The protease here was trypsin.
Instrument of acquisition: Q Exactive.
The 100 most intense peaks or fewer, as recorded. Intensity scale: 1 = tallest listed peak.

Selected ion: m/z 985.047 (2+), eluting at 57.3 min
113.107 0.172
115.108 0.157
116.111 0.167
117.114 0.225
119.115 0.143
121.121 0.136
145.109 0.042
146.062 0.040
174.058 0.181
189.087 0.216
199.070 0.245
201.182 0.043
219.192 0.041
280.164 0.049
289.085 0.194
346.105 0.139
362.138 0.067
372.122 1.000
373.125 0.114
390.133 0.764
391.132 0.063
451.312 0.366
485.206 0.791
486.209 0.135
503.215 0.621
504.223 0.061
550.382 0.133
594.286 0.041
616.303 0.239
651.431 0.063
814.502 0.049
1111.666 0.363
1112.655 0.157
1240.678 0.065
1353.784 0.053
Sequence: (ac)-M(ox)EALILEPSLYTVK(itraq8), 99%
Elemental formula: C83[13C]7H149N18[15N]O27S; Calculated mass: 1968.0796 Da; Backbone bonds with an ion: 8 of 13; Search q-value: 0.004; Precursor neutral mass: 1968.079 Da; Residues whose order the peaks leave open: M1-A3, L6-E7, P8-L10
Peak annotations:
* 372.122 = b3-H2O
* 485.206 = b4-H2O
* 390.133 = b3
* 503.215 = b4
* 451.312 = y1
* 1111.666 = y7
* 616.303 = b5
* 117.114 = reporter ion
* 113.107 = reporter ion
* 116.111 = reporter ion
* 115.108 = reporter ion
* 119.115 = reporter ion
* 121.121 = reporter ion
* 486.209 = b4-H2O 13C
* 550.382 = y2
* 373.125 = b3-H2O 13C
* 362.138 = a3
* 651.431 = y3
* 504.223 = b4 13C
* 1353.784 = y9
* 814.502 = y4